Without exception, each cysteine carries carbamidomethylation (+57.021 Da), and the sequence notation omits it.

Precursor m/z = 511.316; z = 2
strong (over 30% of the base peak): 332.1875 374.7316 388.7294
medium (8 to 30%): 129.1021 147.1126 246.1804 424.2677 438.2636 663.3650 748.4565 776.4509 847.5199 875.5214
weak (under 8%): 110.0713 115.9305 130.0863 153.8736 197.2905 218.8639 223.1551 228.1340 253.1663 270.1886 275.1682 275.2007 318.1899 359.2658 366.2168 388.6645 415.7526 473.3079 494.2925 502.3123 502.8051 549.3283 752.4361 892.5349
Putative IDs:
1. LRAAHNLVK (confidence 99%)
Elemental formula: C45H80N16O11; Calculated monoisotopic mass: 1020.6192 Da; Intensity explained: 83%; Cleavages seen: 5 of 8; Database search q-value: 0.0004; Source protein: ATP-dependent 6-phosphofructokinase, muscle type (Pfkm, P47857); Residues: 99-107; Species: Mus musculus; Precursor neutral mass: 1020.617 Da; Order taken from the database: L1-R2, A3-H5
Identified fragments:
147.11	y1
246.18	y2
359.27	y3
473.31	y4
752.44	y7
270.19	b2
549.33	b5
275.17	b5++
663.37	b6
332.19	b6++
776.45	b7
388.73	b7++
875.52	b8
438.26	b8++
129.10	y1-H2O
130.09	y1-NH3
253.17	b2-NH3
748.46	a7
847.52	a8
502.31	prec-H2O++
502.81	prec-NH3++
228.13	int(NL)
110.07	H immonium

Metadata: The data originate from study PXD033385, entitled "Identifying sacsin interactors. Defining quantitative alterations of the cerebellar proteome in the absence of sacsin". Species listed for the study: Homo sapiens and Mus musculus. Recorded for this sample: strain: C57BL/6; material: cerebellum; genotype: wild type; extract: whole tissue lysate (8 M urea); method: Orbitrap Exploris 480. For digestion, trypsin was used. Fragmentation = HCD.